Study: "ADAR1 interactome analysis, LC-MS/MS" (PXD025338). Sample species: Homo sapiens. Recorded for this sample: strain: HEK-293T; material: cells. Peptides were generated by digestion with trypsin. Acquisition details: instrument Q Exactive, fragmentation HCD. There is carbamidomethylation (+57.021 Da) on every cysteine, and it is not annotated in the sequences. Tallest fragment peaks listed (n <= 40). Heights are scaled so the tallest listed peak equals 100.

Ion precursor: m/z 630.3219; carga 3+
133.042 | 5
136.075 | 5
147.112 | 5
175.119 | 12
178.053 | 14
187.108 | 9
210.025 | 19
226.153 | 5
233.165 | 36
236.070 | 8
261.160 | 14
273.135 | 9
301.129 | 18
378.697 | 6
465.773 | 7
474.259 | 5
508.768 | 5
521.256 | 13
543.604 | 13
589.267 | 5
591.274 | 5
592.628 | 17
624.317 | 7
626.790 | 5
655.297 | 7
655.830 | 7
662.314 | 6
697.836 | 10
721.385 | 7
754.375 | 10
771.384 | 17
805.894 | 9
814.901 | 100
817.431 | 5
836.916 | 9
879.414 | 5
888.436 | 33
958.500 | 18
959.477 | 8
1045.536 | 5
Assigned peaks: 175.12 (y1 +R) | 465.77 (y8^2) | 771.38 (y14^2) | 814.90 (y15^2 +S) | 543.60 (y15^3) | 888.44 (y16^2 +F) | 592.63 (y16^3) | 261.16 (b2 +IF) | 805.89 (y15-18^2) | 233.17 (a2) | 624.32 (prec-18^3)
Peptide: IFSGSSHQDLSQKIADR (90%)
Mods: none | Calculated monoisotopic mass: 1887.9439 Da | Mass error: -0.0 ppm | Backbone bonds with an ion: 5 of 16 | Measured neutral mass: 1887.944 Da | Order not shown by the fragments: G4-D9, L10-D16